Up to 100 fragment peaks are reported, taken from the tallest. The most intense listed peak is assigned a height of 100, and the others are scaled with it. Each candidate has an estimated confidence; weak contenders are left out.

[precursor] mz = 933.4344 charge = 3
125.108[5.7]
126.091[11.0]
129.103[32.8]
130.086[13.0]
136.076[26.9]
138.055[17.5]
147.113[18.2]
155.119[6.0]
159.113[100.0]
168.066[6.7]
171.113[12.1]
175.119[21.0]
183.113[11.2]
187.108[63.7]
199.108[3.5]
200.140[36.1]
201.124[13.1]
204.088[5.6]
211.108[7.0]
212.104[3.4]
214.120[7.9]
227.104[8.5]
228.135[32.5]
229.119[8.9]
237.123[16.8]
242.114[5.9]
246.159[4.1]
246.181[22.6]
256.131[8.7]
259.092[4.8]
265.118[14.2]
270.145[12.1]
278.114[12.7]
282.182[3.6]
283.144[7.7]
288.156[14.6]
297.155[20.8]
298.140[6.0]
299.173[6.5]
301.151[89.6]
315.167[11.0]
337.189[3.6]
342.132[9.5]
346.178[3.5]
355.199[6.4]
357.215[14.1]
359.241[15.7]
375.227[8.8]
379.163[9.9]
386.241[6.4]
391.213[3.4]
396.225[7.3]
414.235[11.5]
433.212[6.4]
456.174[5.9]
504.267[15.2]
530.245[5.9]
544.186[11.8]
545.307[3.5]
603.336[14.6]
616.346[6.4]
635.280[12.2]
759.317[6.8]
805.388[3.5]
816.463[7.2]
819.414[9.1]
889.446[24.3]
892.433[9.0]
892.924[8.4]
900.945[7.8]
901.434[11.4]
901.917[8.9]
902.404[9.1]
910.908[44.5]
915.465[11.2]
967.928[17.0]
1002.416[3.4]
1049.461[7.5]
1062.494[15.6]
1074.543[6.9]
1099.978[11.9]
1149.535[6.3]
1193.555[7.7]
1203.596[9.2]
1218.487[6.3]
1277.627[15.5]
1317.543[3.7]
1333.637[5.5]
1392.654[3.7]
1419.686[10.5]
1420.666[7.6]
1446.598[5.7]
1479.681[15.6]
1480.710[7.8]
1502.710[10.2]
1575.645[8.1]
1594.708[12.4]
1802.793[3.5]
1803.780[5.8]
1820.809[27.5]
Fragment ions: 147.113: y1 +K; 246.181: y2 +V; 375.227: y3 +E; 504.267: y4 +E; 603.336: y5 +V; 819.414: y7 +SE; 1062.494: y9 +EN; 1277.627: y11 +SK; 1392.654: y12 +D; 1479.681: y13 +S; 1594.708: y14 +D; 1820.809: y16 +PE; 910.908: y16++; 967.928: y17++ +N; 1049.461: y18++ +Y; 1099.978: y19++ +T; 187.108: b2 +SV; 301.151: b3 +N; 414.235: b4 +L; 129.103: y1-H2O; 130.086: y1-NH3; 357.215: y3-H2O; 1802.793: y16-H2O; 1803.780: y16-NH3; 283.144: b3-H2O; 396.225: b4-H2O; 159.113: a2; 386.241: a4; 183.113: internal-LS-H2O; 199.108: internal-PE-CO; 200.140: internal-NL-CO; 201.124: internal-LS; 211.108: internal-EV-H2O; 212.104: internal-NP; 214.120: internal-VN; 227.104: internal-PE; 228.135: internal-NL; 229.119: internal-EV; 237.123: internal-TY-CO; 259.092: internal-EE; 265.118: internal-TY; 270.145: internal-SVT-H2O; 278.114: internal-YN; 288.156: internal-SVT; 297.155: internal-NLS-H2O; 315.167: internal-NLS; 342.132: internal-PED; 379.163: internal-TYN; 456.174: internal-NPED; 544.186: internal-PEDSD; 136.076: imm Y
Matches:
1) SVNLSVTYNPEDSDSKENSEVEEVK: confident, 99%
Mods: none
Mass error: +1.3 ppm
Explained intensity: 70%
Bonds covered: 18 of 24
Protein match: Lipoprotein (TDE_1463, Q73MP5)
Organism: Treponema denticola
Stretches of unproven order: S1-V2, S5-V6, P10-E11, S15-K16, E17-N18, S19-E20

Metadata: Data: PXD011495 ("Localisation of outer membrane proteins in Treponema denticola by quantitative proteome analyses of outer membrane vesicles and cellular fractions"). Taxon: Treponema denticola ATCC 35405. Sample details: strain: ATCC 35405. Proteolysis: trypsin. MS/MS on Q Exactive, fragmentation by HCD.